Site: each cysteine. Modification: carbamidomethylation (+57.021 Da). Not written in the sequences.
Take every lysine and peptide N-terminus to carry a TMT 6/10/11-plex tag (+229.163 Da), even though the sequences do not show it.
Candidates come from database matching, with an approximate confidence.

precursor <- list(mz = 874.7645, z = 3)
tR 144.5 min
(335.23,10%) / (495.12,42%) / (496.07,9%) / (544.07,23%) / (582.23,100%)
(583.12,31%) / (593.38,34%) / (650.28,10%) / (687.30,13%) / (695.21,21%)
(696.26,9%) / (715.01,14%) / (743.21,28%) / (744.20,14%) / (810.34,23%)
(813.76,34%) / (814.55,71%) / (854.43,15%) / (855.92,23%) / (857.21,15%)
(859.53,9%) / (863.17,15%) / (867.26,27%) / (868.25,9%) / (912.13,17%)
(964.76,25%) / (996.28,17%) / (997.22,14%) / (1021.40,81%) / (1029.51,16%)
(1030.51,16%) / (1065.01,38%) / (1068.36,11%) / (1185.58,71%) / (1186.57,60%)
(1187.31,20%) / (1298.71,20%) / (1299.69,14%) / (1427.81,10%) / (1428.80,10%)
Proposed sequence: AIIEEMLGVLEQAEGDISCCR (0.99)
Calculated monoisotopic mass: 2621.2702 Da
Error: +0.6 ppm
Matched intensity: 69%
Backbone bonds with an ion: 11 of 20
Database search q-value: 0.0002
From protein: Pyroglutamyl-peptidase 1 (Pgpep1, Q9ESW8)
Protein positions: 187-207
Species: Mus musculus
Precursor neutral mass: 2621.272 Da
Order not fixed by the main ion series: A1-L7, G8-V9, Q12-A13, C20-R21
Marked peaks: [(335.23, "y2"), (495.12, "y3"), (496.07, "y3 iso1"), (582.23, "y4"), (583.12, "y4 iso1"), (593.38, "b9²⁺"), (650.28, "b10²⁺"), (695.21, "y5"), (696.26, "y5 iso1"), (810.34, "y6"), (813.76, "b13²⁺"), (867.26, "y7"), (868.25, "y7 iso1"), (964.76, "b16²⁺"), (996.28, "y8"), (1021.40, "b17²⁺"), (1029.51, "b7"), (1065.01, "b18²⁺"), (1185.58, "b9"), (1186.57, "b9 iso1"), (1298.71, "b10"), (1299.69, "b10 iso1"), (1427.81, "b11"), (1428.80, "b11 iso1")]

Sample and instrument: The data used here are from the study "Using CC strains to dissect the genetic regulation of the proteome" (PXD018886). The sample was taken from Mus musculus. Sample details: material: liver; strain: Collaborative Cross inbred strains (mixed); mixed: 10 Collaborative Cross mice of both sexes plus pooled reference channel. Enzymatic digestion was performed using trypsin. Mass spectrometer: Orbitrap Fusion Lumos. Fragmentation method: CID. Low-resolution MS/MS; allow 0.5 m/z on fragment masses.